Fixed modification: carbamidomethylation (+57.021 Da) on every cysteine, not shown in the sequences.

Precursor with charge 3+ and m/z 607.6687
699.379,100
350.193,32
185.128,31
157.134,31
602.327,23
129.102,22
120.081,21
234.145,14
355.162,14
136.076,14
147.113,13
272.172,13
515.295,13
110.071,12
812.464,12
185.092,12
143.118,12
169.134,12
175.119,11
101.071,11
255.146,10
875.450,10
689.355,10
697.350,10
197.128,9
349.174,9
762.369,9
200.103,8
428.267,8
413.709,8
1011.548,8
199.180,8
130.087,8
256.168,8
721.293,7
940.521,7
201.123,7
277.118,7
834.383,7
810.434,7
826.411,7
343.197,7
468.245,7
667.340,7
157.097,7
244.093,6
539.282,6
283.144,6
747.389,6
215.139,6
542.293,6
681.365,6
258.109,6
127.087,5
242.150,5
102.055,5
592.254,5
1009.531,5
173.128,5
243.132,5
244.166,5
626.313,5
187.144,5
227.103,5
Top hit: ALASPEQLAQLPSSGVPR
Certainty: secure, 99%
Modifications: none
Precursor mass error: +2.8 ppm
Backbone bonds with an ion: 12 of 17
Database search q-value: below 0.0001
Source protein: TSC22 domain family protein 4 (TSC22D4, Q9Y3Q8)
Location: 367-384
Identified fragments: 699.379 -> y7, 350.193 -> y7^2, 185.128 -> b2, 157.134 -> a2, 602.327 -> y6, 129.102 -> int GV-CO, 355.162 -> int PEQ, 272.172 -> y2, 515.295 -> y5, 812.464 -> y8, 185.092 -> int SP, 169.134 -> int VP-CO, 175.119 -> y1, 101.071 -> immonium Q, 255.146 -> y2-NH3, 697.350 -> b7, 197.128 -> int VP, 200.103 -> int AQ, 256.168 -> b3, 940.521 -> y9, 810.434 -> b8, 343.197 -> b4, 468.245 -> int PEQL, 667.340 -> int PEQLAQ, 157.097 -> int GV, 539.282 -> int PEQLA, 681.365 -> y7-H2O, 258.109 -> int EQ, 242.150 -> int QL, 102.055 -> immonium E, 1009.531 -> b10, 227.103 -> int PE

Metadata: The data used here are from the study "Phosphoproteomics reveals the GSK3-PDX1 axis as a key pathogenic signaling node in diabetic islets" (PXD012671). The study covers Homo sapiens and Mus musculus. Sample conditions: material: pancreatic islets. Proteins were digested with trypsin. Fragmentation: HCD; instrument: Q Exactive.